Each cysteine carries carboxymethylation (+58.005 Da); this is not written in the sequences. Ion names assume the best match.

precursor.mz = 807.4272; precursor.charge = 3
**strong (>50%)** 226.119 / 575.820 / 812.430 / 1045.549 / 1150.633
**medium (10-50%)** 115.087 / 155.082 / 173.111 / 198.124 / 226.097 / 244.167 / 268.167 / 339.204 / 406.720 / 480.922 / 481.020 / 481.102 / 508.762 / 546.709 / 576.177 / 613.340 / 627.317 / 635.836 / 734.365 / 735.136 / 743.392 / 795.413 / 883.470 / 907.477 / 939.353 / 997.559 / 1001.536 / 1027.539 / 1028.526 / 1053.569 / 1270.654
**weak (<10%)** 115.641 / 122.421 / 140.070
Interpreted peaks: 244.167 y2, 812.430 y7, 406.720 y7^2, 883.470 y8, 1053.569 y10, 1150.633 y11, 575.820 y11^2, 734.365 b8, 1045.549 b11, 1270.654 b13, 635.836 b13^2, 795.413 y7-17, 1027.539 b11-18, 1028.526 b11-17, 627.317 b13-17^2, 155.082 int. PG, 198.124 int. PQ-28, 226.119 int. PQ, 268.167 int. PGL, 339.204 int. PGLA
Best candidate: APQAGAHTPLTPQPGLAPQQQSPK [very likely, 90%]
Elemental formula: C106H170N32O33
Monoisotopic mass: 2419.2608 Da
Matched intensity: 73%
Backbone bonds with an ion: 7 of 23
Protein: Granule associated Rac and RHOG effector protein 1 (GARRE1, O15063)
Position in protein: 702-725
Protein's organism: Homo sapiens
Measured neutral mass: 2419.260 Da

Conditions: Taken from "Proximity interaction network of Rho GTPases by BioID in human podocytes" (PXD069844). This one is from Homo sapiens. Recorded for this sample: material: immortalized podocytes, streptavidin pulldown; treatment: BioID bait Rac1; genotype: nucleotide-free mutant. Protein digestion was performed with trypsin. These spectra were measured on Orbitrap Fusion.